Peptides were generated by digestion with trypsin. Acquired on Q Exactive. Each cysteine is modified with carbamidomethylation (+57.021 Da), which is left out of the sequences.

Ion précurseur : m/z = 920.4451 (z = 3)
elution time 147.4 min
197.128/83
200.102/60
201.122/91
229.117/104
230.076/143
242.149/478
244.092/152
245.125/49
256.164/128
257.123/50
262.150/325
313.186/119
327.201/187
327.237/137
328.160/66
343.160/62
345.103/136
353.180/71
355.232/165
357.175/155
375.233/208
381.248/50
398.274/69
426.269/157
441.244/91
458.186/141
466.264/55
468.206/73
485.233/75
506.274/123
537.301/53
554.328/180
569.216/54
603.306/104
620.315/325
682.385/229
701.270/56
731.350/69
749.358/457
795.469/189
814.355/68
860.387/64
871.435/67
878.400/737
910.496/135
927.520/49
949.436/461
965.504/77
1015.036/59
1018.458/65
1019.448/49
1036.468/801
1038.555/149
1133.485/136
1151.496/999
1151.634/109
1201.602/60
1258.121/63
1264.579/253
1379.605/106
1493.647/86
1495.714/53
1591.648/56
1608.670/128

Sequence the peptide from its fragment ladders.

The precursor appears at m/z 920.4451 with charge 3+; its neutral mass is 2758.313 Da.

In the y series, reading runs from the C-terminus and begins at water plus a proton (19.018):
y2 262.150: +243.132 = tentatively D + K, or R + S, order unknown
y3 375.233: +113.083 = L/I
y4 506.274: +131.041 = M
y5 620.315: +114.041 = N
y6 749.358: +129.043 = E
y7 878.400: +129.042 = E
y8 949.436: +71.036 = A
y9 1036.468: +87.032 = S
y10 1151.496: +115.028 = D
y11 1264.579: +113.083 = L/I
y12 1379.605: +115.026 = D
y13 1493.647: +114.042 = N
y14 1608.670: +115.023 = D
From the final y ion to the whole peptide (MH+): 1150.65 = unidentified residues

b ladder, starting at 1.007 for a proton, read from the N-terminus:
b 242.149: +241.142 = tentatively L/I + Q, order unknown
b 355.232: +113.083 = L/I
b 426.269: +71.037 = A
b 554.328: +128.059 = Q
b 682.385: +128.057 = Q
b 795.469: +113.084 = L/I
b 910.496: +115.027 = D
b 1038.555: +128.059 = Q
b 1151.634: +113.079 = L/I

These singly charged ions give only part of the sequence: [241.142 Da]LAQQLDQLDNDLDSAEENML[243.132 Da]. Any L could be I.

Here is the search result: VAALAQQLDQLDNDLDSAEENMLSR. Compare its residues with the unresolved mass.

241.142 = VAA (calculated 241.143)
243.132 = SR (calculated 243.133)
The peptide's calculated mass is 2758.308 Da.

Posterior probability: 0.99
Matched peaks: int(AQ) at 200.102; int(LS) at 201.122; int(LD) at 229.117; int(DN) at 230.076; b3 at 242.149; int(DQ) at 244.092; y2-NH3 at 245.125; int(AAL) at 256.164; int(QQ) at 257.123; y2 at 262.150; int(LAQ) at 313.186; int(AALA) at 327.201; a4 at 327.237; int(AQQ) at 328.160; int(LDN) at 343.160; int(DND) at 345.103; b4 at 355.232; int(QLD) at 357.175; y3 at 375.233; a5 at 398.274; b5 at 426.269; int(LAQQ) at 441.244; int(LDND) at 458.186; int(QQLD) at 485.233; y4 at 506.274; b6-NH3 at 537.301; b6 at 554.328; y5 at 620.315; b7 at 682.385; y6-H2O at 731.350; y6 at 749.358; b8 at 795.469; y7-H2O at 860.387; y7 at 878.400; b9 at 910.496; y8 at 949.436; y9-H2O at 1018.458; y9-NH3 at 1019.448; y9 at 1036.468; b10 at 1038.555; y10-H2O at 1133.485; y10 at 1151.496; b11 at 1151.634; y11 at 1264.579; y12 at 1379.605; y13 at 1493.647; y14-NH3 at 1591.648; y14 at 1608.670